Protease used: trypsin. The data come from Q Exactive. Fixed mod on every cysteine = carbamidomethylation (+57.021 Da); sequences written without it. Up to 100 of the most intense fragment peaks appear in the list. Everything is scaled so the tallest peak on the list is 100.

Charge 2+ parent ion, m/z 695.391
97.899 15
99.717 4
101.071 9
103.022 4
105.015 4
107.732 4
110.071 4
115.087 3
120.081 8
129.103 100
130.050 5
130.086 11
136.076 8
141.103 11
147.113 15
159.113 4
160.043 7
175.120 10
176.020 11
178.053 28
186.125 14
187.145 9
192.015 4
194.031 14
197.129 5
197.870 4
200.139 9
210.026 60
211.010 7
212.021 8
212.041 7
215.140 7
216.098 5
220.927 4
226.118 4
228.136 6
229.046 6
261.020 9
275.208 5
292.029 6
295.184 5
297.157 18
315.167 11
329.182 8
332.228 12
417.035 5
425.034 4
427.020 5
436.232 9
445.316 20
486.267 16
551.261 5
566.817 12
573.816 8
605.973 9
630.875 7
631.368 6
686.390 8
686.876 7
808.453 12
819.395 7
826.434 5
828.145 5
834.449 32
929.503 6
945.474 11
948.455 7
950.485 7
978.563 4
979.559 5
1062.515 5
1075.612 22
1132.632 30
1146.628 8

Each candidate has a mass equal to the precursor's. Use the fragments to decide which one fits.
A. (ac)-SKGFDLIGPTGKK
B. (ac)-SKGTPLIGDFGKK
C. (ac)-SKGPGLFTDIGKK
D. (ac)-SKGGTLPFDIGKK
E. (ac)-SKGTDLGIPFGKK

The answer is C, (ac)-SKGPGLFTDIGKK. b and y ions matched in the spectrum: 9 for A, 9 for B, 13 for C, 11 for D and 9 for E.

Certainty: 0.99
Fragment assignments: 120.08 immonium F; 129.10 y1-H2O; 130.05 b1; 130.09 y1-NH3; 147.11 y1; 275.21 y2; 297.16 b3-H2O; 315.17 b3; 332.23 y3; 445.32 y4; 566.82 y11^2+; 630.88 y12^2+; 686.39 p-H2O^2+; 686.88 p-NH3^2+; 808.45 y7; 945.47 b9; 978.56 y9; 979.56 y9 isotope; 1075.61 y10; 1132.63 y11